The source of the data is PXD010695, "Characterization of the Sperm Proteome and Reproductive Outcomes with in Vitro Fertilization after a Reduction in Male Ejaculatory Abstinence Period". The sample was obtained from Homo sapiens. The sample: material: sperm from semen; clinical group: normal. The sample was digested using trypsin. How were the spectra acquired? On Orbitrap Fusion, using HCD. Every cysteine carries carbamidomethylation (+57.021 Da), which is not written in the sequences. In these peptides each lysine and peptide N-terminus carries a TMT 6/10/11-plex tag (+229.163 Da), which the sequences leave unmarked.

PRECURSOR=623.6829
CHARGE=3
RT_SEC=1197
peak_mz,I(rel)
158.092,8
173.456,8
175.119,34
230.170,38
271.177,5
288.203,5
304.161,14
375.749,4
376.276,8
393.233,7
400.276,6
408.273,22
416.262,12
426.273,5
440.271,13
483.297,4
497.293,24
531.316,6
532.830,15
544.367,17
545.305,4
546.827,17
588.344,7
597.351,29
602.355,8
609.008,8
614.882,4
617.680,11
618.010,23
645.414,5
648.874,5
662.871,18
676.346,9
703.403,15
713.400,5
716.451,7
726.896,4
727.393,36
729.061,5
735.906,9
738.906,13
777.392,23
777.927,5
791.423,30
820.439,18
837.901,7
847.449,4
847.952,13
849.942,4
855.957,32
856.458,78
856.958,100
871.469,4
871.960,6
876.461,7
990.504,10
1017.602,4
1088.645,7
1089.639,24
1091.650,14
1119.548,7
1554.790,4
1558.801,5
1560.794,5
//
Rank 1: YKENVTMEQLR
Estimated confidence: 99%
Elemental formula: C76[13C]8H139N19[15N]2O24S
Explained intensity: 43%
Cleavages seen: 10 of 10
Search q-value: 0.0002
Protein: DPY30 domain-containing protein 1 (DYDC1, Q8WWB3)
Residues: 40-50
Species: Homo sapiens
Neutral mass: 1868.027 Da
Residues whose order the peaks leave open: none
Explained peaks: 158.092 y1-NH3, 175.119 y1, 230.170 cleaved tag, 271.177 y2-NH3, 288.203 y2, 375.749 b2^2+, 393.233 b1, 416.262 y3, 440.271 b3^2+, 497.293 b4^2+, 545.305 y4, 546.827 b5^2+, 588.344 b6-H2O^2+, 597.351 b6^2+, 617.680 precursor-H2O^3+, 618.010 precursor-NH3^3+, 662.871 b7^2+, 676.346 y5, 727.393 b8^2+, 738.906 y10^2+, 777.392 y6, 791.423 b9^2+, 876.461 y7, 990.504 y8, 1119.548 y9